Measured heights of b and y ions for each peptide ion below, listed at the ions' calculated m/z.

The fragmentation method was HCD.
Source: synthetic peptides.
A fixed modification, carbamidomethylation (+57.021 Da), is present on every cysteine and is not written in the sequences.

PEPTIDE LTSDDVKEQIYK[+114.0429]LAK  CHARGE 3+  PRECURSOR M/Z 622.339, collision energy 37
Mz 147.1128 Int 100 = y1
Mz 215.1390 Int 59 = b2
Mz 218.1499 Int 31 = y2
Mz 331.2340 Int 27 = y3
Mz 573.3719 Int 25 = y4
Mz 617.8613 Int 44 = y9^2+
Mz 667.3956 Int 20 = y10^2+
Mz 724.9090 Int 12 = y11^2+
Mz 736.4352 Int 43 = y5
Mz 825.9385 Int 21 = y13^2+
Mz 849.5193 Int 29 = y6
Mz 876.4623 Int 20 = y14^2+
Mz 977.5778 Int 23 = y7
Mz 1106.6205 Int 48 = y8
Mz 1234.7155 Int 30 = y9

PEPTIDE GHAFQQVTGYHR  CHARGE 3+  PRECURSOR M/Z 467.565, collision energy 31
Mz 175.1190 Int 17 = y1
Mz 195.0876 Int 21 = b2
Mz 238.1242 Int 3 = y3^2+
Mz 266.1248 Int 15 = b3
Mz 266.6350 Int 5 = y4^2+
Mz 271.1295 Int 18 = b5^2+
Mz 312.1779 Int 7 = y2
Mz 317.1588 Int 15 = y5^2+
Mz 335.1588 Int 8 = b6^2+
Mz 366.6930 Int 2 = y6^2+
Mz 413.1932 Int 16 = b4
Mz 435.2169 Int 2 = b8^2+
Mz 475.2412 Int 9 = y3
Mz 532.2626 Int 42 = y4
Mz 541.2518 Int 24 = b5
Mz 603.8044 Int 1 = y10^2+
Mz 633.3104 Int 100 = y5
Mz 669.3104 Int 33 = b6
Mz 732.3787 Int 17 = y6
Mz 768.3787 Int 3 = b7
Mz 860.4373 Int 4 = y7

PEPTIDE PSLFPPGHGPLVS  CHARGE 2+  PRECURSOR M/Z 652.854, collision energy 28
Mz 106.0499 Int 2 = y1
Mz 185.0921 Int 16 = b2
Mz 205.1183 Int 3 = y2
Mz 298.1761 Int 40 = b3
Mz 415.2551 Int 2 = y4
Mz 430.7349 Int 6 = y9^2+
Mz 445.2445 Int 30 = b4
Mz 445.7296 Int 1 = b9^2+
Mz 472.2766 Int 2 = y5
Mz 504.2691 Int 2 = y10^2+
Mz 542.2973 Int 5 = b5
Mz 550.7980 Int 14 = b11^2+
Mz 600.3322 Int 12 = b12^2+
Mz 609.3355 Int 3 = y6
Mz 666.3569 Int 3 = y7
Mz 763.4097 Int 11 = y8
Mz 833.4304 Int 4 = b8
Mz 860.4625 Int 100 = y9
Mz 890.4519 Int 2 = b9
Mz 1007.5309 Int 17 = y10
Mz 1100.5887 Int 3 = b11
Mz 1120.6150 Int 6 = y11
Mz 1207.6470 Int 6 = y12

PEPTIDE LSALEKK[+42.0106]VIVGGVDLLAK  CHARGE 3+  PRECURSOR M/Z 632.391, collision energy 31
Mz 147.1128 Int 15 = y1
Mz 201.1234 Int 28 = b2
Mz 218.1499 Int 14 = y2
Mz 272.1605 Int 14 = b3
Mz 331.2340 Int 15 = y3
Mz 444.3181 Int 8 = y4
Mz 456.2816 Int 15 = b8^2+
Mz 559.3450 Int 13 = y5
Mz 691.4425 Int 17 = y13^2+
Mz 715.4349 Int 21 = y7
Mz 755.9638 Int 14 = y14^2+
Mz 772.4564 Int 100 = y8
Mz 812.4876 Int 26 = b7
Mz 848.0244 Int 34 = y16^2+
Mz 871.5247 Int 81 = y9
Mz 891.5404 Int 37 = y17^2+
Mz 911.5560 Int 55 = b8
Mz 984.6088 Int 34 = y10
Mz 1024.6401 Int 17 = b9
Mz 1083.6772 Int 17 = y11

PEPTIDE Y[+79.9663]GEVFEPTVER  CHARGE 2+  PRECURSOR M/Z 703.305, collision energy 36
Mz 175.1190 Int 25 = y1
Mz 301.0584 Int 65 = b2
Mz 304.1616 Int 7 = y2
Mz 403.2299 Int 4 = y3
Mz 430.1010 Int 28 = b3
Mz 504.2776 Int 2 = y4
Mz 529.1694 Int 4 = b4
Mz 601.3304 Int 100 = y5
Mz 730.3730 Int 33 = y6
Mz 877.4414 Int 89 = y7
Mz 976.5098 Int 26 = y8
Mz 1105.5524 Int 2 = y9
Mz 1162.5739 Int 4 = y10

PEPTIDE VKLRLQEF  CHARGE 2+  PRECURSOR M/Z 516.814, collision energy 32
Mz 166.0863 Int 27 = y1
Mz 228.1707 Int 8 = b2
Mz 369.7529 Int 2 = b6^2+
Mz 434.2742 Int 14 = b7^2+
Mz 467.2794 Int 32 = y7^2+
Mz 497.3558 Int 6 = b4
Mz 610.4399 Int 4 = b5
Mz 692.3726 Int 14 = y5
Mz 738.4985 Int 18 = b6
Mz 805.4567 Int 100 = y6
Mz 867.5411 Int 11 = b7
Mz 933.5516 Int 20 = y7

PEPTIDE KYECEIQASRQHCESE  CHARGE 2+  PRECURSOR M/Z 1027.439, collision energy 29
Mz 292.1656 Int 11 = b2
Mz 421.2082 Int 22 = b3
Mz 524.1657 Int 23 = y4
Mz 661.2246 Int 36 = y5
Mz 710.2814 Int 23 = b5
Mz 765.8596 Int 48 = b12^2+
Mz 789.2832 Int 9 = y6
Mz 817.3383 Int 14 = y13^2+
Mz 823.3655 Int 37 = b6
Mz 845.8749 Int 55 = b13^2+
Mz 881.8596 Int 48 = y14^2+
Mz 910.3962 Int 100 = b14^2+
Mz 945.3843 Int 38 = y7
Mz 951.4241 Int 18 = b7
Mz 953.9122 Int 47 = b15^2+
Mz 963.3912 Int 75 = y15^2+
Mz 1022.4612 Int 15 = b8
Mz 1032.4164 Int 39 = y8
Mz 1103.4535 Int 47 = y9
Mz 1231.5121 Int 41 = y10
Mz 1265.5942 Int 13 = b10
Mz 1344.5961 Int 15 = y11
Mz 1393.6528 Int 8 = b11

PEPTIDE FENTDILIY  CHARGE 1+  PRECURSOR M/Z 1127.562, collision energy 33
Mz 277.1183 Int 73 = b2
Mz 295.1652 Int 11 = y2
Mz 391.1612 Int 52 = b3
Mz 492.2089 Int 31 = b4
Mz 607.2358 Int 100 = b5
Mz 720.3199 Int 50 = b6
Mz 833.4039 Int 22 = b7

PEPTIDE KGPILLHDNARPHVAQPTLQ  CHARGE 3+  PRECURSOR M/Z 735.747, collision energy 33
Mz 147.0764 Int 86 = y1
Mz 186.1237 Int 3 = b2
Mz 260.1605 Int 41 = y2
Mz 361.2082 Int 2 = y3
Mz 380.2474 Int 2 = b7^2+
Mz 396.2605 Int 5 = b4
Mz 458.2609 Int 26 = y4
Mz 494.7823 Int 1 = b9^2+
Mz 509.3446 Int 8 = b5
Mz 608.3515 Int 5 = b11^2+
Mz 622.4286 Int 10 = b6
Mz 666.3625 Int 1 = y12^2+
Mz 725.4073 Int 29 = b13^2+
Mz 759.4875 Int 6 = b7
Mz 774.9415 Int 18 = b14^2+
Mz 810.4601 Int 60 = b15^2+
Mz 874.4894 Int 100 = b16^2+
Mz 923.0157 Int 4 = b17^2+
Mz 973.5396 Int 13 = b18^2+
Mz 1030.0817 Int 6 = b19^2+
Mz 1059.5946 Int 1 = b10
Mz 1215.6957 Int 2 = b11

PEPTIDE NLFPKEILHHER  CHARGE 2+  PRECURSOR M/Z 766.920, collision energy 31
Mz 175.1190 Int 12 = y1
Mz 228.1343 Int 46 = b2
Mz 304.1616 Int 4 = y2
Mz 375.2027 Int 28 = b3
Mz 441.2205 Int 10 = y3
Mz 467.2487 Int 1 = y7^2+
Mz 531.2961 Int 9 = y8^2+
Mz 578.2794 Int 16 = y4
Mz 579.8226 Int 81 = y9^2+
Mz 615.3431 Int 1 = b10^2+
Mz 653.3568 Int 41 = y10^2+
Mz 691.3634 Int 14 = y5
Mz 709.8988 Int 4 = y11^2+
Mz 729.3930 Int 3 = b6
Mz 804.4475 Int 13 = y6
Mz 842.4771 Int 2 = b7
Mz 933.4901 Int 20 = y7
Mz 955.5612 Int 1 = b8
Mz 1061.5851 Int 11 = y8
Mz 1092.6200 Int 2 = b9
Mz 1158.6378 Int 100 = y9
Mz 1305.7062 Int 14 = y10
Mz 1358.7216 Int 2 = b11

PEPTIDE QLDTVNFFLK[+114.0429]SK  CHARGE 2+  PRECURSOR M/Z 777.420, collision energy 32
Mz 147.1128 Int 8 = y1
Mz 234.1448 Int 27 = y2
Mz 242.1499 Int 19 = b2
Mz 357.1768 Int 7 = b3
Mz 458.2245 Int 4 = b4
Mz 476.2827 Int 53 = y3
Mz 589.3668 Int 37 = y4
Mz 671.3359 Int 2 = b6
Mz 736.4352 Int 47 = y5
Mz 818.4043 Int 3 = b7
Mz 883.5036 Int 43 = y6
Mz 997.5466 Int 100 = y7
Mz 1096.6150 Int 24 = y8
Mz 1197.6626 Int 21 = y9
Mz 1312.6896 Int 41 = y10
Mz 1425.7737 Int 4 = y11

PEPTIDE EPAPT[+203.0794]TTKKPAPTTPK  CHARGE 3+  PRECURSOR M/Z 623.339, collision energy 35
Mz 147.1128 Int 13 = y1
Mz 227.1026 Int 6 = b2
Mz 244.1656 Int 93 = y2
Mz 272.1605 Int 3 = y5^2+
Mz 298.1397 Int 2 = b3
Mz 345.2133 Int 16 = y3
Mz 356.2054 Int 8 = y7^2+
Mz 534.8242 Int 2 = y10^2+
Mz 543.3137 Int 54 = y5
Mz 585.3481 Int 12 = y11^2+
Mz 614.3508 Int 12 = y6
Mz 711.4036 Int 100 = y7
Mz 839.4985 Int 25 = y8
Mz 967.5935 Int 14 = y9
Mz 1068.6411 Int 16 = y10
Mz 1169.6888 Int 12 = y11